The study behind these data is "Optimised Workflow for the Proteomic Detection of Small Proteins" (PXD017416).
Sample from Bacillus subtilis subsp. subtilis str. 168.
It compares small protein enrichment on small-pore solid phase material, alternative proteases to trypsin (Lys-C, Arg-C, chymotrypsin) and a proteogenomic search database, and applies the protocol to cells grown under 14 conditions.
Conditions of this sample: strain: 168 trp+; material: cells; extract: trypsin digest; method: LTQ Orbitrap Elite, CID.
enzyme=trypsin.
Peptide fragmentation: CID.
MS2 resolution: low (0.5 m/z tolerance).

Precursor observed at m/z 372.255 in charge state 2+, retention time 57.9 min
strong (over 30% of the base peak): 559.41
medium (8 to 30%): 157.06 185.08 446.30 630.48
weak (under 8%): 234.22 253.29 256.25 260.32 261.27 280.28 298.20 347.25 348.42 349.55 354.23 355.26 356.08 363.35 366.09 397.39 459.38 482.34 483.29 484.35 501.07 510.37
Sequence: LALVISK
Confidence: high
Formula: C35H66N8O9; Explained intensity: 86%; Neutral mass: 742.495 Da; Residues the ladder does not order: S6-K7
Annotated peaks: y5+ 559.41 | b2+ 185.08 | y4+ 446.30 | a2+ 157.06 | y6+ 630.48 | precursor-H2O++ 363.35 | b3+ 298.20 | y3+ 347.25 | b4+ 397.39 | a5+ 482.34 | y2+ 234.22 | b5+ 510.37